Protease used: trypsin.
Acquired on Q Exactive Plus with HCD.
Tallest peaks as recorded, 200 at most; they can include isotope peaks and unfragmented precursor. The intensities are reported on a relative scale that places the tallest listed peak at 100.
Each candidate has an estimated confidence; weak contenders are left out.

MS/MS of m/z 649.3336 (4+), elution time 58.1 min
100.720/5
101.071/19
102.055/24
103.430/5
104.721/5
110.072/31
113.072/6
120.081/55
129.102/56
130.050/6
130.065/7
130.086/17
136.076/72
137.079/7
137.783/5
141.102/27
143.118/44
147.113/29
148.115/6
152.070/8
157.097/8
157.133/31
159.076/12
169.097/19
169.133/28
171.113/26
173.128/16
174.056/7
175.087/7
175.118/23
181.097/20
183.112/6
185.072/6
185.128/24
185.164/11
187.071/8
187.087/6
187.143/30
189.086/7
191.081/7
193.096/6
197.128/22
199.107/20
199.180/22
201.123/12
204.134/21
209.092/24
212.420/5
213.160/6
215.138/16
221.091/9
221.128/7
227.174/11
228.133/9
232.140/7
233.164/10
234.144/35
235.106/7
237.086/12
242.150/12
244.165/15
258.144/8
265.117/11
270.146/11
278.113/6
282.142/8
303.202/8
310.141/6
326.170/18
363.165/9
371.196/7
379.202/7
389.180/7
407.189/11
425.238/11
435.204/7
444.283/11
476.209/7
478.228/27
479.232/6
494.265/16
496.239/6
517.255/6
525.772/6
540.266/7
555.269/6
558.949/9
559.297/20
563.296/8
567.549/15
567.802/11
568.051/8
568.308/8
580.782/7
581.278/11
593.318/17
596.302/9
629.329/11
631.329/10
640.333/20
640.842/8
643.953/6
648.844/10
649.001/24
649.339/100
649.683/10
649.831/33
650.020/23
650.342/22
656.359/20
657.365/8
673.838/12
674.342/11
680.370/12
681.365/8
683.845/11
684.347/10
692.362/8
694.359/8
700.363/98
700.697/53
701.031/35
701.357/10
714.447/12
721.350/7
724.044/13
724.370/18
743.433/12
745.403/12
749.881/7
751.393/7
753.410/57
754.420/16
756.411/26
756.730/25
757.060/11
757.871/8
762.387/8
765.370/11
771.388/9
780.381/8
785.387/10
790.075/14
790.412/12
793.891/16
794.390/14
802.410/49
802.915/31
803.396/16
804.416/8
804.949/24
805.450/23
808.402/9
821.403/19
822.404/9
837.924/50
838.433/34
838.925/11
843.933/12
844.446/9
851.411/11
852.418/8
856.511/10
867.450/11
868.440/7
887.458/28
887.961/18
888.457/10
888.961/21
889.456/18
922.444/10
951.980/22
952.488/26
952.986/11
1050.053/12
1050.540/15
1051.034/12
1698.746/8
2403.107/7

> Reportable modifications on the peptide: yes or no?
Yes, it bears a diglycine remnant of ubiquitin on K13.

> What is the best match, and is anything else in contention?
EPTPAPVEVADEK[+114.0429]IHNPPPVESK (confidence 0.99)

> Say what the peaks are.
y1	147.113
y2	234.144
y6	656.359
y7	753.410
y8	867.450
y10^2	559.297
y11^2	680.370
y13^2	802.410
y14^2	837.924
y14^3	558.949
y15^2	887.458
y16^2	951.980
y18^3	700.363
y19^3	724.044
y20^4	567.549
y21^3	790.075
b5	496.239
b7	692.362
b8	821.403
y1-H2O	129.102
y1-NH3	130.086
y13-NH3^2	793.891
b2-H2O	209.092
b3-H2O	310.141
b4-H2O	407.189
b5-H2O	478.228
b8-H2O	803.396
a1	102.055
a2	199.107
int. TPA	270.146
int. PVE	326.170
int. PVEV	425.238
imm H	110.072
y1 13C	148.115
b5-H2O 13C	479.232
y20^4 13C	567.802
y20^4 13C2	568.051
y6 13C	657.365
y18^3 13C	700.697
y18^3 13C2	701.031
y7 13C	754.420
y21^3 13C	790.412
y13-NH3^2 13C	794.390
y13^2 13C	802.915
b8 13C	822.404
y14^2 13C	838.433
y15^2 13C	887.961
y15^2 13C2	888.457
y16^2 13C	952.488
y16^2 13C2	952.986